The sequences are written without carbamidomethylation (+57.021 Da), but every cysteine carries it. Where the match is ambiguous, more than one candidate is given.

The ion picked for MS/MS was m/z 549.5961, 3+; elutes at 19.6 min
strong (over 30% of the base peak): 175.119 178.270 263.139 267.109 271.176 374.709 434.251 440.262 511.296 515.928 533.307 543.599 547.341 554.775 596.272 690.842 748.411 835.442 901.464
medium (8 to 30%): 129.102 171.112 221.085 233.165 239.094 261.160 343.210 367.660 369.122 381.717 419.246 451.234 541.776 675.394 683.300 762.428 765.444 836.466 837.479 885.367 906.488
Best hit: HETLDSSDSQIMKR
Reliability: 0.99
Also possible: none in contention
Monoisotopic mass: 1645.7730 Da
Backbone bonds with an ion: 8 of 13
Protein: Serine protease inhibitor Kazal-type 2 (Spink2, Q8BMY7)
Position in protein: 17-30
Species: Mus musculus
Precursor neutral mass: 1645.766 Da
Order taken from the database: H1-E2, T3-D5, S7-D8, M12-K13
Identified fragments: 175.119 = y1; 434.251 = y3; 547.341 = y4; 675.394 = y5; 762.428 = y6; 381.717 = y6++; 690.842 = y12++; 267.109 = b2; 596.272 = b5; 683.300 = b6; 885.367 = b8; 543.599 = precursor-H2O+++

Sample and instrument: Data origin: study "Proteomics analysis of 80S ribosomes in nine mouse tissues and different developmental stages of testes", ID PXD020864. Sample: Mus musculus. The sample: material: testis; time: adult; extract: 80S ribosome (monosome) proteins. Proteins were subjected to digestion with trypsin. MS instrument: Orbitrap Fusion Lumos | fragmentation: HCD.